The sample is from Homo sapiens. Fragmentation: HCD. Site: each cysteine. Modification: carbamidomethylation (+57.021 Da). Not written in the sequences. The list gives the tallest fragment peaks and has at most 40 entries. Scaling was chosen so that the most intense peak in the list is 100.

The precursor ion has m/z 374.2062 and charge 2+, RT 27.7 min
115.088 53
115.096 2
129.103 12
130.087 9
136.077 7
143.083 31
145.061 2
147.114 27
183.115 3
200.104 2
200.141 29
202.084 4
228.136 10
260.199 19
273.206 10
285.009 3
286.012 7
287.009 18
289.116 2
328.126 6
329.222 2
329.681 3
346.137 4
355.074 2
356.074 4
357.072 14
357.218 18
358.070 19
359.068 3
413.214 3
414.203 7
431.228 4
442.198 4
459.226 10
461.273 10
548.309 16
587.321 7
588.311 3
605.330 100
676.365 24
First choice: AAGSSNLK 0.99
Modified residues: none
Error: +7.5 ppm
Intensity explained: 75%
Bond coverage: 6 of 7
Source protein: Aldehyde dehydrogenase, mitochondrial (ALDH2, P05091)
Residues: 273-280
Observed mass: 746.398 Da
What each peak is:
115.088 53 a2
115.096 2 unassigned
129.103 12 y1-H2O
130.087 9 y1-NH3
136.077 7 unassigned
143.083 31 b2
145.061 2 internal GS
147.114 27 y1
183.115 3 unassigned
200.104 2 b3
200.141 29 internal NL-CO
202.084 4 internal SN
228.136 10 internal NL
260.199 19 y2
273.206 10 unassigned
285.009 3 unassigned
286.012 7 unassigned
287.009 18 unassigned
289.116 2 internal SSN
328.126 6 unassigned
329.222 2 unassigned
329.681 3 y7-H2O++
346.137 4 internal GSSN
355.074 2 unassigned
356.074 4 unassigned
357.072 14 unassigned
357.218 18 y3-NH3
358.070 19 unassigned
359.068 3 unassigned
413.214 3 unassigned
414.203 7 unassigned
431.228 4 unassigned
442.198 4 unassigned
459.226 10 unassigned
461.273 10 y4
548.309 16 y5
587.321 7 y6-H2O
588.311 3 unassigned
605.330 100 y6
676.365 24 y7